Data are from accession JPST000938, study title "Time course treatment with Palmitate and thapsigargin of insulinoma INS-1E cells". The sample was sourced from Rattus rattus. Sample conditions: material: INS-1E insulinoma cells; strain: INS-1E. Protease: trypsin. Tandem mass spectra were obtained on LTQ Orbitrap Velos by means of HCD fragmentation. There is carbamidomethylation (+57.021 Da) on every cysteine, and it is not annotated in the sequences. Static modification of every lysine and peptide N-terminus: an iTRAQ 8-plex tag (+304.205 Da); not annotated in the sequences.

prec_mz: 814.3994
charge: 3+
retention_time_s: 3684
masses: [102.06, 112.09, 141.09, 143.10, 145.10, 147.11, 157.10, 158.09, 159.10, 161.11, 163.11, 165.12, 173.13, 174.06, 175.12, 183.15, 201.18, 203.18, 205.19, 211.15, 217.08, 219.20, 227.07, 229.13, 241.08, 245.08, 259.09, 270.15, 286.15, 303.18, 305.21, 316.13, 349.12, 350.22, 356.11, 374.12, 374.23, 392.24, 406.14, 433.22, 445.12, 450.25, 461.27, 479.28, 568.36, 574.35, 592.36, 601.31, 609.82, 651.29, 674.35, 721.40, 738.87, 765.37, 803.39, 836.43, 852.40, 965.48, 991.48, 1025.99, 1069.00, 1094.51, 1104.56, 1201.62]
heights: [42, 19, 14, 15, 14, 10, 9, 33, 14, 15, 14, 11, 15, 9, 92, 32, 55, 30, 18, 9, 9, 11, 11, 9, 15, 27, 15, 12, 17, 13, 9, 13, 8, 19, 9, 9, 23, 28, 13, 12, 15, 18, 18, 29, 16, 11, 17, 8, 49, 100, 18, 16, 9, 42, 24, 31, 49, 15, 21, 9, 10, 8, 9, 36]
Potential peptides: {"SSLEDEEEPIRSPW[Dioxidation]FGAR": 0.90}
Molecular formula: C99[13C]7H161N28[15N]O37
Matched intensity: 71%
Bond coverage: 13 of 17
Observed mass: 2440.176 Da
Ion assignments: Imm-E (102.06), Imm-R-17 (112.09), y1-17 (158.09), y1 (175.12), int PI-28 (183.15), int PI (211.15), int ED-28 (217.08), int ED-18 (227.07), y2-17 (229.13), int EE-18 (241.08), int ED (245.08), int EE (259.09), y3-17 (286.15), y3 (303.18), intact tag (305.21), int PW[Dioxidation] (316.13), int EDE-18 (356.11), int EDE (374.12), b1 (392.24), y4-17 (433.22), y4 (450.25), b2-18 (461.27), b2 (479.28), b3-18 (574.35), b3 (592.36), y10-17^2 (601.31), y10^2 (609.82), y5-17 (651.29), y11^2 (674.35), b4 (721.40), y12^2 (738.87), y6 (765.37), y13^2 (803.39), b5 (836.43), y7 (852.40), b6 (965.48), y8-17 (991.48), b7 (1094.51), y9-17 (1104.56), y10-17 (1201.62)